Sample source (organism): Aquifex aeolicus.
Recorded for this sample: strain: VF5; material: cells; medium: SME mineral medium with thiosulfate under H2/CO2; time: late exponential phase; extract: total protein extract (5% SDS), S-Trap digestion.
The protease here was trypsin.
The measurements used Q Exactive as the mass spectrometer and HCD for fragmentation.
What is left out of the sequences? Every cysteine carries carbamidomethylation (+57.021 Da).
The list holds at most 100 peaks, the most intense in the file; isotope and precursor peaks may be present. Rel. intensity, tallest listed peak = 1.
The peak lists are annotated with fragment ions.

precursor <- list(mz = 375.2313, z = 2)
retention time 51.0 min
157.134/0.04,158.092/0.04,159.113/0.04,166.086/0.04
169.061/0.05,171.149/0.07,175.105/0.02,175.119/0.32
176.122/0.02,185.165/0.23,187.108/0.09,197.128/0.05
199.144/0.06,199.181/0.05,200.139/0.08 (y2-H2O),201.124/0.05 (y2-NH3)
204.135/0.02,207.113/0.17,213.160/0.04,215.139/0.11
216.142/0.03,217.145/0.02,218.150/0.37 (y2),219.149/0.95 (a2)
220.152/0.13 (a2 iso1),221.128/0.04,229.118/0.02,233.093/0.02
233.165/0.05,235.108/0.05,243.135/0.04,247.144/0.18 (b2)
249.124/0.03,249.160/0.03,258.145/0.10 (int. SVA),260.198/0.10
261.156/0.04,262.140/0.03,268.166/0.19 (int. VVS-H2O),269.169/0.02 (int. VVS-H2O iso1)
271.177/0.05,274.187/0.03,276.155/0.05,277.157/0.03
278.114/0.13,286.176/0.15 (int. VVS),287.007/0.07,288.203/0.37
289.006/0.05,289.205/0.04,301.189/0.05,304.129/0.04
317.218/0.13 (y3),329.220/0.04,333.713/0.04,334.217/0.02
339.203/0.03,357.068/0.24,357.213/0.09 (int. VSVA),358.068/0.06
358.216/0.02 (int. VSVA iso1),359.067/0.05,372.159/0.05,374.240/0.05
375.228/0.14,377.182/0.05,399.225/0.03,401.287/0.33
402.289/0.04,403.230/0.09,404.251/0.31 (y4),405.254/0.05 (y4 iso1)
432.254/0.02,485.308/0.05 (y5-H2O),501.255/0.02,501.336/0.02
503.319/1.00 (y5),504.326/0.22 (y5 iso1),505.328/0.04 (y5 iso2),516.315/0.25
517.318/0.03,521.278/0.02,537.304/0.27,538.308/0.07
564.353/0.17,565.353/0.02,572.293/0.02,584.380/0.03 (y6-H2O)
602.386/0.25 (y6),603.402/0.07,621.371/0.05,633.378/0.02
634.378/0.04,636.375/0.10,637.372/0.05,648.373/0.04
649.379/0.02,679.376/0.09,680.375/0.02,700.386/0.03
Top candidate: FVVSVAK
Confidence in the match: 0.99
Next best: none
Modified residues: none; Calculated mass: 748.4483 Da; Precursor mass error: -0.4 ppm; Matched intensity: 44%; Protein match: RNA polymerase sigma factor RpoS (rpoS, O67437); Protein's organism: Aquifex aeolicus; Observed mass: 748.448 Da